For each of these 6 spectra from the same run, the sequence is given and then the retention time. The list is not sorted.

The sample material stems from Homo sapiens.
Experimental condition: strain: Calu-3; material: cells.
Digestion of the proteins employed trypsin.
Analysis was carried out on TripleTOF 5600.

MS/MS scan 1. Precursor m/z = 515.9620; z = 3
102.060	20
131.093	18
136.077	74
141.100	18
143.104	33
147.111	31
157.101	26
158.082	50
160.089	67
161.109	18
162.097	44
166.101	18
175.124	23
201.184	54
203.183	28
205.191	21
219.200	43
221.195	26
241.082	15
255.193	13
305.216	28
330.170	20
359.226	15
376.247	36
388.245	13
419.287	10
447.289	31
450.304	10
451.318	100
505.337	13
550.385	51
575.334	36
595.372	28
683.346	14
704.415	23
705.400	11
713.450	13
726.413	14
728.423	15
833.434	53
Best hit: [+304.2054]-AAQEEYVK[+304.2054] [99%]
Peak identities: imm. Y at 136.08, b1 at 376.25, a2 at 419.29, b2 at 447.29, y1 at 451.32, y2 at 550.39, b3 at 575.33, y3 at 713.45, b5 at 833.43
Elution time: 31.7 minutes

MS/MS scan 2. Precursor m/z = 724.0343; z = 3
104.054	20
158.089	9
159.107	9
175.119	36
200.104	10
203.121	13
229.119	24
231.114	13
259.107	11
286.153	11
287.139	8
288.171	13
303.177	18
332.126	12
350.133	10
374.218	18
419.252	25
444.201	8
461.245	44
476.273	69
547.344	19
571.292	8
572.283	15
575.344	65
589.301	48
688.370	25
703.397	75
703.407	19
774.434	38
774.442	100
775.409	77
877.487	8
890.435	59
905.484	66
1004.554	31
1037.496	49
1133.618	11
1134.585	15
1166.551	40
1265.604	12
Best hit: [+304.2054]-NGVQAMVEFDSVQSAQR [99%]
Peak identities: imm. M at 104.05, y1-17 at 158.09, y1 at 175.12, int. QA at 200.10, int. MV-28 at 203.12, int. VE at 229.12, int. MV at 231.11, y2-17 at 286.15, y2 at 303.18, int. FDS-18 at 332.13, int. FDS at 350.13, y3 at 374.22, b1 at 419.25, y4 at 461.25, b2 at 476.27, a3 at 547.34, y5-18 at 571.29, y5-17 at 572.28, b3 at 575.34, y5 at 589.30, y6 at 688.37, b4 at 703.41, b5 at 774.44, y7 at 775.41, a6 at 877.49, y8 at 890.44, b6 at 905.48, b7 at 1004.55, y9 at 1037.50, y10 at 1166.55, y11 at 1265.60
Elution time: 48.0 minutes

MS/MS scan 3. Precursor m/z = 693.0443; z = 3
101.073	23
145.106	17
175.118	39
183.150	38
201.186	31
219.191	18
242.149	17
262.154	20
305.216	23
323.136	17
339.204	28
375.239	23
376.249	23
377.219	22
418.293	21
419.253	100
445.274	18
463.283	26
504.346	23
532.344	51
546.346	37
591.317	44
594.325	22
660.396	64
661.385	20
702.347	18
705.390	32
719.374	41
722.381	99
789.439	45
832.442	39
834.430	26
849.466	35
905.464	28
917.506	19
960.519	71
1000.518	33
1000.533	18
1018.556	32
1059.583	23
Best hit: [+304.2054]-NLQEQTVQLQSELSR [99%]
Peak identities: y1 at 175.12, y2 at 262.15, intact tag at 305.22, y3 at 375.24, b1 at 419.25, a2 at 504.35, b2 at 532.34, y5 at 591.32, b3 at 660.40, y6-17 at 702.35, y6 at 719.37, b4 at 789.44, y7 at 832.44, b5 at 917.51, y8 at 960.52, b6-18 at 1000.53, b6 at 1018.56, y9 at 1059.58
Elution time: 48.5 minutes

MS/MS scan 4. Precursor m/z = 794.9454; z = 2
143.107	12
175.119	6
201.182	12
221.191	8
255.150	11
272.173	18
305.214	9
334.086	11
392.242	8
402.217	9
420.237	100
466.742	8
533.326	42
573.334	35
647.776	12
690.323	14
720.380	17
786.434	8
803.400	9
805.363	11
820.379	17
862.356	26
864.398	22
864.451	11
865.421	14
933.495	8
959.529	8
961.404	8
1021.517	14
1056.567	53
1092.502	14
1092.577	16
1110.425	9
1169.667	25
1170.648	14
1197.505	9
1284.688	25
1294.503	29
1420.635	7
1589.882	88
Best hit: [+304.2054]-DIPGLTDTTVPR [99%]
Peak identities: y1 at 175.12, y2 at 272.17, intact tag at 305.21, a1 at 392.24, b1 at 420.24, b2 at 533.33, y5 at 573.33, prec-17^2+ at 786.43, y9 at 959.53, y10 at 1056.57, y11 at 1169.67
Elution time: 44.8 minutes

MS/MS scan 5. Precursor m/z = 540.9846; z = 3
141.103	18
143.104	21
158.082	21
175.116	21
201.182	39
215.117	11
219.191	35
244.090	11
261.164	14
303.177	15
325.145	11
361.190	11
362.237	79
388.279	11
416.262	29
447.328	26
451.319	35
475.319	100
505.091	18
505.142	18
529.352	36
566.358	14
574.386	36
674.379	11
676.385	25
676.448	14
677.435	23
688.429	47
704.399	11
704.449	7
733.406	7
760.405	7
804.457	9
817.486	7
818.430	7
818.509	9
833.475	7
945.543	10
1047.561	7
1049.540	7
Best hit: [+304.2054]-GIVNEQFLLQR [99%]
Peak identities: y1 at 175.12, y2 at 303.18, b1 at 362.24, y3 at 416.26, a2 at 447.33, b2 at 475.32, y4 at 529.35, b3 at 574.39, b4 at 688.43, y6 at 804.46, b5 at 817.49, b6 at 945.54, y8 at 1047.56
Elution time: 50.0 minutes

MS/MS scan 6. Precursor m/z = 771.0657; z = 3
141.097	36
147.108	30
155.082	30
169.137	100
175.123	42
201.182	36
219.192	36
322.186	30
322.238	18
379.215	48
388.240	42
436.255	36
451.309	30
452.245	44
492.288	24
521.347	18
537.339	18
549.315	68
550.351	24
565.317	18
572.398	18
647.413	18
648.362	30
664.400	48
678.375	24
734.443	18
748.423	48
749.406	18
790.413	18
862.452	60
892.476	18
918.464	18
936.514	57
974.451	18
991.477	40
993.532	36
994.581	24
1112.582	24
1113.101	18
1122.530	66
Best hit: [+304.2054]-M[+15.9949]LVSGQGPVMENAQGLGFR [99%]
Peak identities: int. GP at 155.08, y2 at 322.19, y3 at 379.22, b1 at 452.25, y4 at 492.29, a2 at 537.34, y5 at 549.32, b3 at 664.40, y7 at 748.42, y8 at 862.45, b6 at 936.51, y9-17 at 974.45, y9 at 991.48, b7 at 993.53, y10 at 1122.53
Elution time: 49.8 minutes